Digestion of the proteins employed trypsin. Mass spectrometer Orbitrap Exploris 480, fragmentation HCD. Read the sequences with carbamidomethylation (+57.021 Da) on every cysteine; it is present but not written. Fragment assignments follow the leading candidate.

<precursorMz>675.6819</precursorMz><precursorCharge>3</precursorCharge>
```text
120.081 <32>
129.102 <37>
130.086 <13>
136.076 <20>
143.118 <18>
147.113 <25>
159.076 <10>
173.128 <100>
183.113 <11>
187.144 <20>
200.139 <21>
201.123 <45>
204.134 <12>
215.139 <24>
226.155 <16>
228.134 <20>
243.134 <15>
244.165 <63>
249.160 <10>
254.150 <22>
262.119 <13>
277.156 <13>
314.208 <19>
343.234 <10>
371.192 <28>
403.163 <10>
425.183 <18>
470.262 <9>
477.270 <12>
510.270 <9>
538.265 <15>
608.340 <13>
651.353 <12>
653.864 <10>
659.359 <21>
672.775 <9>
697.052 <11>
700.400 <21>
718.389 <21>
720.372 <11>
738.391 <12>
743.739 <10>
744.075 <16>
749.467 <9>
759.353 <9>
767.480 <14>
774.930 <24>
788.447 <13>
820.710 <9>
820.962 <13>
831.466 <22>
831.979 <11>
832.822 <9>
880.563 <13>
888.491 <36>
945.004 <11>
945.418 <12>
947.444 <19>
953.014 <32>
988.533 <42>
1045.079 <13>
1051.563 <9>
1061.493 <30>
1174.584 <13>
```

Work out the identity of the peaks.
y1 +K = 147.113, y2 +P = 244.165, y3 +V = 343.234, y8 = 947.444, y9 +N = 1061.493, y10 +L = 1174.584, b2 +SI = 201.123, b3 +I = 314.208, b4 +Y = 477.270, y1-H2O = 129.102, y1-NH3 = 130.086, y2-H2O = 226.155, b2-H2O = 183.113, b6-H2O = 720.372, a2 = 173.128, internal SWE = 403.163, internal YFN = 425.183, internal IYFN = 538.265, imm F = 120.081, imm Y = 136.076

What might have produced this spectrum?
SIIYFNILNSDSWEVPK
Confidence in the match: near certain, 99%
Close rivals: none in contention